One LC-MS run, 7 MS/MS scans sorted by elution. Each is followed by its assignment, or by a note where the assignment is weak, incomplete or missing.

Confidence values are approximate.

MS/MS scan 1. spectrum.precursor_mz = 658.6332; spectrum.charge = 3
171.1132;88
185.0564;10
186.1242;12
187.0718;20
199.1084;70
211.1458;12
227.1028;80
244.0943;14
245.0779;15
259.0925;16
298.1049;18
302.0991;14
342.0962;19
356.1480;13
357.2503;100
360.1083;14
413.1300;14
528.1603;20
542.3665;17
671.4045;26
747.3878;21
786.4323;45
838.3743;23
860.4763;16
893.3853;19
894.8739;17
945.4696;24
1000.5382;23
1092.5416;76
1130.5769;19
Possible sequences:
- GLEGEDDEEDVDEGKPLK (0.90)
Chemical formula: C81H128N20O37
Calculated mass: 1972.8749 Da
Error: +1.4 ppm
Explained intensity: 38%
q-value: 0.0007
Peak assignments: y3 at 357.2503, b2 at 171.1132, y7 at 786.4323, y6 at 671.4045, y9 at 1000.5382, y16-18(2+) at 893.3853, y5 at 542.3665, internal GED at 302.0991

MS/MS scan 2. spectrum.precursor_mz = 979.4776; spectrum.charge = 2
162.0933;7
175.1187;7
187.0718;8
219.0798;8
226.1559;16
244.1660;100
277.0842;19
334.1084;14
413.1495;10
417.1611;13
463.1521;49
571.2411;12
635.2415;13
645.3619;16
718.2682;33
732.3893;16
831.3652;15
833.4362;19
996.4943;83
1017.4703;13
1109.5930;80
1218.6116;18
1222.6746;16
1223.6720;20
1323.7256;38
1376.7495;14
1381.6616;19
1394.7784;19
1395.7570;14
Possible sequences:
- TGEEM(ox)ATIIYTSGSTGVPK (0.99)
Chemical formula: C83H136N20O32S
Calculated mass: 1956.9350 Da
Error: +2.9 ppm
Explained intensity: 85%
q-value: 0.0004
Peak assignments: y2 at 244.1660, y10 at 996.4943, y11 at 1109.5930, internal GEEM(ox) at 463.1521, y13 at 1323.7256, b7-18 at 718.2682, y12+i at 1223.6720, y9 at 833.4362, internal EM(ox) at 277.0842, y14 at 1394.7784, y7 at 645.3619, y2-18 at 226.1559, y12 at 1222.6746, y8 at 732.3893, b8-18 at 831.3652, y14-18 at 1376.7495, b6 at 635.2415, b4 at 417.1611, b6-64 at 571.2411, internal M(ox)A at 219.0798, internal GE at 187.0718

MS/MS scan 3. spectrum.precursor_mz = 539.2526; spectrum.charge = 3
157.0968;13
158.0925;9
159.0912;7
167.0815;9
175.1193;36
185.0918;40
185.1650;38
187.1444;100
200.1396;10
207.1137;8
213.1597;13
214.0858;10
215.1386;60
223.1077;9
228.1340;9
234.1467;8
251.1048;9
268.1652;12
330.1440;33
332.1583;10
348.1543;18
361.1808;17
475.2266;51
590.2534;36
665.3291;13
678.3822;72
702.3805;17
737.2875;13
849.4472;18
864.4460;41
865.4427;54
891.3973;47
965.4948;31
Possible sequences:
- ITPSYVAFM(ox)DNGER (0.90)
Chemical formula: C70H106N18O24S
Calculated mass: 1614.7348 Da
Error: +0.7 ppm
Explained intensity: 50%
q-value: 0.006
Peak assignments: a2 at 187.1444, b2 at 215.1386, y4 at 475.2266, y8-64 at 891.3973, y5 at 590.2534, y1 at 175.1193, internal PSY-18 at 330.1440, internal PSY at 348.1543, y3 at 361.1808, y6 at 737.2875, internal PSYVAF at 665.3291, y1-17 at 158.0925

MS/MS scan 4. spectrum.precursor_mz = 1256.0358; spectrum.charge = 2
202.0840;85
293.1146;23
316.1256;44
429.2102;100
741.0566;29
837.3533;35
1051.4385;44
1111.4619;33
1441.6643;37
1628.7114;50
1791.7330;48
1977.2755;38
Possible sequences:
- NSNLYEYGEFSGVIDSNDC(cam)AEK (0.60)
Peak assignments: b4 at 429.2102, b2 at 202.0840, y9 at 1051.4385, b3 at 316.1256, internal YE at 293.1146

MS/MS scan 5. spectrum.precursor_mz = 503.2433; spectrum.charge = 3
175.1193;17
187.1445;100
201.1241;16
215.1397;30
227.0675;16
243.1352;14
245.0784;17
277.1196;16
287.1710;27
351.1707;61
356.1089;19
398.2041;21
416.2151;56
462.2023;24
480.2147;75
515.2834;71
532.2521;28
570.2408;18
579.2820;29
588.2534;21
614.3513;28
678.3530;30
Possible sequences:
- TIEDELEVVEGM(ox)K (0.99)
Chemical formula: C63H106N14O26S
Calculated mass: 1506.7123 Da
Error: -2.8 ppm
Explained intensity: 86%
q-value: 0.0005
Peak assignments: a2 at 187.1445, y4 at 480.2147, y5-64 at 515.2834, y3 at 351.1707, y4-64 at 416.2151, b2 at 215.1397, y6 at 678.3530, y5 at 579.2820, y6-64 at 614.3513, y3-64 at 287.1710, y4-18 at 462.2023, b5 at 588.2534, b5-18 at 570.2408, internal ED at 245.0784, internal ED-18 at 227.0675, y2-17 at 277.1196, internal IE at 243.1352

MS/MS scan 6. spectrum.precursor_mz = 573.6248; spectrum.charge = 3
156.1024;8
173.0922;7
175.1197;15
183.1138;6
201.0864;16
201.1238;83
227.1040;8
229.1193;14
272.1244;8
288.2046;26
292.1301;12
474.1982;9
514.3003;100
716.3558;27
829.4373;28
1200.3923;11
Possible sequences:
- DIAEAYQVLSDPELR (0.90)
Chemical formula: C75H119N19O27
Calculated mass: 1717.8523 Da
Error: +0.2 ppm
Explained intensity: 91%
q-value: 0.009
Peak assignments: y4 at 514.3003, a2 at 201.1238, y7 at 829.4373, y6 at 716.3558, y2 at 288.2046, internal AE at 201.0864, y1 at 175.1197, b2 at 229.1193, internal YQ at 292.1301, internal PE at 227.1040, internal AEA at 272.1244, internal AE-28 at 173.0922

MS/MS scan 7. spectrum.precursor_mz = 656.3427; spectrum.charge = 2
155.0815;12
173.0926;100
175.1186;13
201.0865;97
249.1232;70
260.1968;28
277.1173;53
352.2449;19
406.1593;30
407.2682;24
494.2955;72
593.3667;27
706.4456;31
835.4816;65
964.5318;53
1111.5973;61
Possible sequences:
- AEFEEIVSFLK (0.99)
Chemical formula: C62H94N12O19
Calculated mass: 1310.6758 Da
Error: -3.8 ppm
Explained intensity: 94%
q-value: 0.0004
Peak assignments: a2 at 173.0926, b2 at 201.0865, y4 at 494.2955, internal EF-28 at 249.1232, y7 at 835.4816, y9 at 1111.5973, internal EF at 277.1173, y8 at 964.5318, y6 at 706.4456, internal EFE at 406.1593, y2 at 260.1968, y5 at 593.3667, y3 at 407.2682

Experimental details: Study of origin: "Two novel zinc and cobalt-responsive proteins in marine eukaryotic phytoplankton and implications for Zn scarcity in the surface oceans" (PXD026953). Conditions of this sample: organism: Thalassiosira pseudonana; strain: CCMP1335; material: whole cells; treatment: cobalt added (no zinc); time: log phase; medium: EDTA-buffered trace metal seawater medium. Protease for the digest: trypsin. Analysis was carried out on Q Exactive.